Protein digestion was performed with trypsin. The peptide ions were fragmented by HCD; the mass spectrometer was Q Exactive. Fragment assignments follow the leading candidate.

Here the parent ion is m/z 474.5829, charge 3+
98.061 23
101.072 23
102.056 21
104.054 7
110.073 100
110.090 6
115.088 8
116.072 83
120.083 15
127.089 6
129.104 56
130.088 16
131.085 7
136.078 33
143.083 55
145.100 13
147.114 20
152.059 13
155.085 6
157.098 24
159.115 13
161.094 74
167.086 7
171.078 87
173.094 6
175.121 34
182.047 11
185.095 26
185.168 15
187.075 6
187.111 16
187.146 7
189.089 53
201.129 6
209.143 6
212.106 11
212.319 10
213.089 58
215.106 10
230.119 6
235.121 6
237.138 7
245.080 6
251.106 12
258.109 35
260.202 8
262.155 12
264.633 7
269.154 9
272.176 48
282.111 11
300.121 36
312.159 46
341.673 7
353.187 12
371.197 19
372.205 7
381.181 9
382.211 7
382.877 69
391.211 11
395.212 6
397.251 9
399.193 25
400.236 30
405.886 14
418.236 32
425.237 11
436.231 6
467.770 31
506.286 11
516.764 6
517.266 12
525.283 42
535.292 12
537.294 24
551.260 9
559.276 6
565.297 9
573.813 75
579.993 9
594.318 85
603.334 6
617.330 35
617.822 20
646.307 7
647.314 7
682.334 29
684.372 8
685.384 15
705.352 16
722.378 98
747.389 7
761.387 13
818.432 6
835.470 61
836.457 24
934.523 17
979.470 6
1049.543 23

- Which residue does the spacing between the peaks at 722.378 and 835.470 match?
  Peak-to-peak difference 113.092; matches leucine or isoleucine (L/I), residue mass 113.084.

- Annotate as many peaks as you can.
  175.121 = y1+ +R, 272.176 = y2+ +P, 400.236 = y3+ +Q, 537.294 = y4+ +H, 269.154 = y4++, 594.318 = y5+ +G, 722.378 = y6+ +Q, 835.470 = y7+ +I, 418.236 = y7++, 934.523 = y8+ +V, 467.770 = y8++, 525.283 = y9++ +D, 573.813 = y10++ +P, 382.877 = y10+++, 617.330 = y11++ +S, 189.089 = b2+ +ST, 705.352 = y6-NH3+, 818.432 = y7-NH3+, 516.764 = y9-NH3++, 565.297 = y10-NH3++, 171.078 = b2-H2O+, 258.109 = b3-H2O+, 161.094 = a2+, 157.098 = internal SP-CO, 185.095 = internal SP, 187.111 = internal DV-CO, 213.089 = internal PD, 215.106 = internal DV, 282.111 = internal SPD-H2O, 300.121 = internal SPD, 312.159 = internal PDV, 399.193 = internal SPDV, 101.072 = imm(Q), 110.073 = imm(H)

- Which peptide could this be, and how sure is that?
  1) STSPDVIQGHQPR (confidence 99%)